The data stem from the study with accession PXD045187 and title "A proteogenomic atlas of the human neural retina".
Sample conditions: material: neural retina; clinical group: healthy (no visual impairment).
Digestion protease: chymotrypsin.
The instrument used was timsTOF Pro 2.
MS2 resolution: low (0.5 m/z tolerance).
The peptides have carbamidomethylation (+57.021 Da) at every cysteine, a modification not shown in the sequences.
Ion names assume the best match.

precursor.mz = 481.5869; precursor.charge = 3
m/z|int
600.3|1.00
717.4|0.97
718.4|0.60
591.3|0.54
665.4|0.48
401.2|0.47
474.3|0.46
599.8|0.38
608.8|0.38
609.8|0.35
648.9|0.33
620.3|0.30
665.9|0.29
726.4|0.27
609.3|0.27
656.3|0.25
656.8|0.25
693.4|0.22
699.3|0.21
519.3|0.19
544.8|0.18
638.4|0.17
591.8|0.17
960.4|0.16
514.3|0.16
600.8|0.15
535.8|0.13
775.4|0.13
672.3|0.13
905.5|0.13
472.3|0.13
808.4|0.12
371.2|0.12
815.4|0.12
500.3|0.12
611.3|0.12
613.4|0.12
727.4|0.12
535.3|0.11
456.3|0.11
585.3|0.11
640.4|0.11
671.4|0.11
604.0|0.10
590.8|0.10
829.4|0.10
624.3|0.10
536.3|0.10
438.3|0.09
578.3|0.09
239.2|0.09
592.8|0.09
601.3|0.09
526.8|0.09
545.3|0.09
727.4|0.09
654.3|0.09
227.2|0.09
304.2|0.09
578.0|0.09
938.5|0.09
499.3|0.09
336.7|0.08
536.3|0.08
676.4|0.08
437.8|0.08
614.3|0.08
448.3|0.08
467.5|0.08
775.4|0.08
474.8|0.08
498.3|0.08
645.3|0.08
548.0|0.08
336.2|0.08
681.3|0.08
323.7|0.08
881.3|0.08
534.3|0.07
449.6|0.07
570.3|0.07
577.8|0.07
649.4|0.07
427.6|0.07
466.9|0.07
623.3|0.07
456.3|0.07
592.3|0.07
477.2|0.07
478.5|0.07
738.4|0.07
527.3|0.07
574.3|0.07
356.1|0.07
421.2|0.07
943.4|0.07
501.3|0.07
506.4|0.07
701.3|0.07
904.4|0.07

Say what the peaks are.
519.3: y4, 620.3: y5 +T, 717.4: y6 +P, 960.4: y8 +NE, 544.8: y9^2 +K, 608.8: y10^2 +Q, 665.4: y11^2 +I, 227.2: b2 +LI, 726.4: b6, 526.8: b9^2 +PTK, 591.3: b10^2 +E, 943.4: y8-NH3, 727.4: b6 M+1

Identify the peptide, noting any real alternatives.
LIQKNEPTKENE
ID confidence: 99%
Also possible: none close

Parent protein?
Heme-binding protein 2 (HEBP2, Q9Y5Z4), residues 194 to 205.

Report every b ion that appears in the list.
b2, b6, b9 and b10.

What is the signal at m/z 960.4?
m/z 960.4 = y8; the last 8 residues (NEPTKENE), charge 1+.